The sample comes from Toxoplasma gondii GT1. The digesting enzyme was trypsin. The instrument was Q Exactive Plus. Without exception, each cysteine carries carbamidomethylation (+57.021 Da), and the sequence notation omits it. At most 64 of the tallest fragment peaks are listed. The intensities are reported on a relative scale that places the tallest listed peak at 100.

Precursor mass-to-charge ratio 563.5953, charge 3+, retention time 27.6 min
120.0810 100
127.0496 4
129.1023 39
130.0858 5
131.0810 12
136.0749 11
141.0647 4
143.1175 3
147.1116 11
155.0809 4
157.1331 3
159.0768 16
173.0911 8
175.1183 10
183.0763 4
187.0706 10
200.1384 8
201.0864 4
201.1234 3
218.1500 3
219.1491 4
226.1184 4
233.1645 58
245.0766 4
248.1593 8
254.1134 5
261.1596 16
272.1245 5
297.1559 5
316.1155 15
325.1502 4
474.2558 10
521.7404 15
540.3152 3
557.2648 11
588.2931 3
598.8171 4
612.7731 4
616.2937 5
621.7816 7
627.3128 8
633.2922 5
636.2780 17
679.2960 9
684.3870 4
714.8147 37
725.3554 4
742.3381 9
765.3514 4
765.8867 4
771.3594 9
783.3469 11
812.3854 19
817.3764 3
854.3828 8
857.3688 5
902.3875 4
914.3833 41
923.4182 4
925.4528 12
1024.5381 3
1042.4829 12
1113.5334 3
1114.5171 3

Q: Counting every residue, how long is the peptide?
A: Length: 15 residues.

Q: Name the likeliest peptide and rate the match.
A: FLADEAKGDDSTTYR
Reliability: confident, 99%

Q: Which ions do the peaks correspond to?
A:
120.0810 → imm F
136.0749 → imm Y
159.0768 → int(AD-CO)
173.0911 → int(EA-CO)
175.1183 → y1
183.0763 → int(EA-H2O)
187.0706 → int(AD)
200.1384 → int(AK)
201.0864 → int(EA)
233.1645 → a2
245.0766 → int(DE)
261.1596 → b2
316.1155 → int(ADE)
521.7404 → y9²⁺
557.2648 → y10²⁺
612.7731 → y11-H2O²⁺
621.7816 → y11²⁺
627.3128 → y5
679.2960 → y12²⁺
714.8147 → y13²⁺
742.3381 → y6
771.3594 → y14²⁺
857.3688 → y7
914.3833 → y8
1042.4829 → y9
1113.5334 → y10

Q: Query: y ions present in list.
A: y1, y5, y6, y7, y8, y9, y10, y11, y12, y13 and y14.

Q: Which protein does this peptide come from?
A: SAG-related sequence SRS13 (TGGT1_222370, S7UKA0), residues 715 to 729.

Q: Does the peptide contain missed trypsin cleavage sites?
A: 1 skipped, after K7.

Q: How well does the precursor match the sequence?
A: Error -2.9 ppm vs. calculated m/z 563.5969.